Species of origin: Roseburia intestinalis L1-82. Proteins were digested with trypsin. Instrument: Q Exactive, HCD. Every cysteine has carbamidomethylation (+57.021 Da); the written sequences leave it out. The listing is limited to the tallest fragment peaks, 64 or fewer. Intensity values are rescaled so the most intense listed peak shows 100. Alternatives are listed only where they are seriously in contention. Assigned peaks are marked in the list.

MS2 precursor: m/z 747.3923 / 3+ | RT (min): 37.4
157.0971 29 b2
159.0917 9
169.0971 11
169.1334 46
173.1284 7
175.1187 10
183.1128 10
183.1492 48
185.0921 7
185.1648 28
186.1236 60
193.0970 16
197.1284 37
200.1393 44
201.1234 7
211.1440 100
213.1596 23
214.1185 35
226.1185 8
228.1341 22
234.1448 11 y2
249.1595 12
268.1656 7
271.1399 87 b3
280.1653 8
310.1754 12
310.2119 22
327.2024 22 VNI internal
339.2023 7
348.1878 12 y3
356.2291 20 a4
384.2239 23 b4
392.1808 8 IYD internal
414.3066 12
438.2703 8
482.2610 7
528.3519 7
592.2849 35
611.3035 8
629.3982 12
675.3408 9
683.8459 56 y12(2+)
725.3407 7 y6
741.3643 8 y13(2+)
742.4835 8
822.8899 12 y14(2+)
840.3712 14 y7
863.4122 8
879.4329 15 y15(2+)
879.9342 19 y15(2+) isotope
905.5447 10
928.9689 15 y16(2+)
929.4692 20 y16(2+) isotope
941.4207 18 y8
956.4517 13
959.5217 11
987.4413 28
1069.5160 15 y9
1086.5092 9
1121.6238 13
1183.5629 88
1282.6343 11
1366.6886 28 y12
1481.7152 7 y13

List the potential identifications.
GVNIVIYDPSLKTDTFENSK, 99%

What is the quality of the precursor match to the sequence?
m/z calculated: 747.3864. Resulting error: +8.0 ppm.

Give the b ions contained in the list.
b2, b3 and b4.

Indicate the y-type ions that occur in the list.
y2, y3, y6, y7, y8, y9, y12, y13, y14, y15 and y16.

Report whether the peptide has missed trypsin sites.
1 in total, after K12.